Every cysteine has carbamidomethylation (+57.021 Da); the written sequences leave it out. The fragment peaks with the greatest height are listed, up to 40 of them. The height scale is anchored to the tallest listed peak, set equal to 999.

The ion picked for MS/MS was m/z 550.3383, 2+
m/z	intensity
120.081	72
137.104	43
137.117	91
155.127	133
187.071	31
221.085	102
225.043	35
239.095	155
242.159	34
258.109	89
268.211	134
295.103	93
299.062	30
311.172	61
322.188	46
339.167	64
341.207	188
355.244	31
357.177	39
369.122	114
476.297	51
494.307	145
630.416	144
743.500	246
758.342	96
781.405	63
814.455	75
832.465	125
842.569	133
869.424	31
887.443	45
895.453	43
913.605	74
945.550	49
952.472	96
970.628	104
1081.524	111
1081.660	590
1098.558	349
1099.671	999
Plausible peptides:
  EGAVLK(+8.01)PELK(+8.01) - 0.99
PTMs: a heavy SILAC label on K6 and a heavy SILAC label on K10; Molecular formula: C37[13C]12H86N8[15N]4O15; Calculated mass: 1098.6620 Da; Cleavages seen: 8 of 9; Protein match: Proteasome adapter and scaffold protein ECM29 (ECPAS, Q5VYK3); Position in protein: 316-325; Species: Homo sapiens; Observed mass: 1098.662 Da; Order not shown by the fragments: P7-E8
Assigned peaks: y1 at 155.127, y2 at 268.211, y4 at 494.307, y5 at 630.416, y6 at 743.500, y7 at 842.569, y8 at 913.605, y9 at 970.628, b2 at 187.071, b3 at 258.109, b4 at 357.177, b8 at 832.465, b9 at 945.550, y1-H2O at 137.117, y4-H2O at 476.297, b4-H2O at 339.167, b8-H2O at 814.455, precursor at 1099.671

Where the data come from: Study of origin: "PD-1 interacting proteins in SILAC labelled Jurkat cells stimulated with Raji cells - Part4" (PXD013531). Taxon: Homo sapiens. The digest was prepared with trypsin. Instrument: Orbitrap Fusion Lumos. Peaks come from MaxQuant's processed lists, in which most multiply charged fragments are given as 1+.